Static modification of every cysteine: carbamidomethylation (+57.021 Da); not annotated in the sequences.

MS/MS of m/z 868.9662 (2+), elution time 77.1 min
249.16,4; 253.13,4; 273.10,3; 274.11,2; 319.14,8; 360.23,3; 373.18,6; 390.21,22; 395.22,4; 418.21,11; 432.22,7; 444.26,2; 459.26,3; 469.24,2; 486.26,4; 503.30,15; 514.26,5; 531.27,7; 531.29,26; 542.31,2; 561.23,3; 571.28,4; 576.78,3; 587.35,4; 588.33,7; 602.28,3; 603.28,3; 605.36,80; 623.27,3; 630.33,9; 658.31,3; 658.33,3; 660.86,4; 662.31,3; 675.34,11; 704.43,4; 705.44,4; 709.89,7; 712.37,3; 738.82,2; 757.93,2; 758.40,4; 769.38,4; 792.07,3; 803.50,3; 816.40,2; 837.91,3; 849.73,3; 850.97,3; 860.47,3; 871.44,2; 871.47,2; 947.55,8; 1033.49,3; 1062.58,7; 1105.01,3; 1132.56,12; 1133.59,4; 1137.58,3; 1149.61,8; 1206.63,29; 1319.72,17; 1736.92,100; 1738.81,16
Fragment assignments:
319.14 b3
390.21 a4
395.22 y3
418.21 b4
459.26 internal PLFT
503.30 a5
514.26 b5-NH3
531.29 b5
571.28 b6-NH3
587.35 y5-H2O
605.36 y5
658.33 b7-NH3
675.34 b7
704.43 y6
709.89 y14++
757.93 y15-H2O++
758.40 y15-NH3++
803.50 y7
947.55 y9
1033.49 b11
1062.58 y10
1132.56 b12
1149.61 y11
1206.63 y12
1319.72 y13
1736.92 parent
Plausible peptides:
* FGNVLGSN[Deamidated]GSVVPLFTK | 99%
Chemical formula: C80H125N19O24
Calculated monoisotopic mass: 1735.9145 Da
Precursor mass error: +1.9 ppm
Matched intensity: 73%
Backbone bonds with an ion: 10 of 16
Neutral mass: 1735.918 Da

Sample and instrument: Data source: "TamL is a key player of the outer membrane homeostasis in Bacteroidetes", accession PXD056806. Sample organism: Flavobacterium johnsoniae. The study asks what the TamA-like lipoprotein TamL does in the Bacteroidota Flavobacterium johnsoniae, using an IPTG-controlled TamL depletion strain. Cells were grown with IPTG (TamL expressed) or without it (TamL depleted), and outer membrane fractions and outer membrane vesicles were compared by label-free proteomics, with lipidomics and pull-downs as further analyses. Sample conditions: medium: CYE medium. Proteolytic enzyme: trypsin. The experiment used timsTOF Pro as its mass spectrometer.